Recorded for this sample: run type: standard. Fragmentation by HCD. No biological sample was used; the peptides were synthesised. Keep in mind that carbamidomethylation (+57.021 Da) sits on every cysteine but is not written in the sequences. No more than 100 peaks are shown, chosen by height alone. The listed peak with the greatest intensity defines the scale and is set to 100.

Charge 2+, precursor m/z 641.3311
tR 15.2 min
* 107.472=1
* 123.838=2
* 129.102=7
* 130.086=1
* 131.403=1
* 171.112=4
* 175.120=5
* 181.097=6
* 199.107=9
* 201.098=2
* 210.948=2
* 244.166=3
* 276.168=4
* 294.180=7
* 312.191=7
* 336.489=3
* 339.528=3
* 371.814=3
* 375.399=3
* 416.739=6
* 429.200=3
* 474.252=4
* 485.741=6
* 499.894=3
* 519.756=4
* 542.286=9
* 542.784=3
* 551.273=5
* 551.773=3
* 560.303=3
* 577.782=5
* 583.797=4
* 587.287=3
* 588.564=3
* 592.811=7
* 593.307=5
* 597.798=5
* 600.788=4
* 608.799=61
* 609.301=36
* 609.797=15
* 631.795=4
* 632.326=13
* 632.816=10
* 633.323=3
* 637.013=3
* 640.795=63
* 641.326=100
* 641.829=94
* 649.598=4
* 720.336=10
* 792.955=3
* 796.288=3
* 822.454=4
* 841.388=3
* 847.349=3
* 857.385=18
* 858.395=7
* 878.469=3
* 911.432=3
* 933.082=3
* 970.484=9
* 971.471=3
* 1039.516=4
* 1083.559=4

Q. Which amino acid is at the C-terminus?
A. Lysine, i.e. K.

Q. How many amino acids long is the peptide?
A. Residues: 10.

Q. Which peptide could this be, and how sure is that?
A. {"PTILHCRCPK": 0.99}

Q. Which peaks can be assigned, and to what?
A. [(244.17, "y(2)"), (560.30, "y(4)"), (720.34, "y(5)"), (857.39, "y(6)"), (429.20, "y(6) 2+"), (970.48, "y(7)"), (485.74, "y(7) 2+"), (1083.56, "y(8)"), (542.29, "y(8) 2+"), (592.81, "y(9) 2+"), (199.11, "b(2)"), (312.19, "b(3)"), (878.47, "b(7)"), (519.76, "b(8) 2+"), (129.10, "y(1)-H2O"), (130.09, "y(1)-NH3"), (583.80, "y(9)-H2O 2+"), (181.10, "b(2)-H2O"), (294.18, "b(3)-H2O"), (171.11, "a(2)"), (632.33, "parent-H2O 2+"), (632.82, "parent-NH3 2+"), (542.78, "y(8) 2+ iso1"), (633.32, "parent-NH3 2+ iso1"), (858.40, "y(6) iso1")]

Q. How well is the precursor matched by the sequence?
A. Computed m/z 641.3314, giving -0.4 ppm error.

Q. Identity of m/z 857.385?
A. It is y(6) at m/z 857.385: the last 6 residues (HCRCPK), charge 1+.

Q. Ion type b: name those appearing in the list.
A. b2, b3, b7 and b8.